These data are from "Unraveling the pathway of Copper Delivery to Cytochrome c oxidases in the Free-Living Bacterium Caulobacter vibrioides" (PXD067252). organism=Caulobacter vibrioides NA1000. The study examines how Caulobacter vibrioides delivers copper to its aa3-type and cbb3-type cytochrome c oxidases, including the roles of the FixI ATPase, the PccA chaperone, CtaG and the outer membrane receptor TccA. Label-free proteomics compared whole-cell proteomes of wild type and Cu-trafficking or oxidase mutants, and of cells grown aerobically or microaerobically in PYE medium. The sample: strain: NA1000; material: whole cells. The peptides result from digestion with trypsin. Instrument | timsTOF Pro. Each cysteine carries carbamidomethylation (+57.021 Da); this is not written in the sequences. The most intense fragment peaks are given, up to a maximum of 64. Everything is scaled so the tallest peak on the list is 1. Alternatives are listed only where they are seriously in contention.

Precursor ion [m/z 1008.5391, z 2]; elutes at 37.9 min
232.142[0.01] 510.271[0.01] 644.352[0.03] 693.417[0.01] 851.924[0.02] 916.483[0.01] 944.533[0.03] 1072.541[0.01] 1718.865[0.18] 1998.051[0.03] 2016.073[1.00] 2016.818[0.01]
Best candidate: AIIPANINHGELEPMAIGR (prob. 90%)
Mods: none
Elemental formula: C88H146N26O26S
Calculated monoisotopic mass: 2015.0622 Da
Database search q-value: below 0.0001
From protein: Phosphomethylpyrimidine synthase (thiC, B8GX84)
Residues: 192-210
Protein's organism: Caulobacter vibrioides
Measured neutral mass: 2015.064 Da
Residues whose order the peaks leave open: A1-I2, P4-I7, N8-H9, G10-E13, P14-I17, G18-R19
Identified fragments:
y2 232.14
y6 644.35
y10 1072.54
y16 1718.87
y17 2+ 916.48
b7 693.42
b9 944.53
precursor 2016.07
internal-PANIN 510.27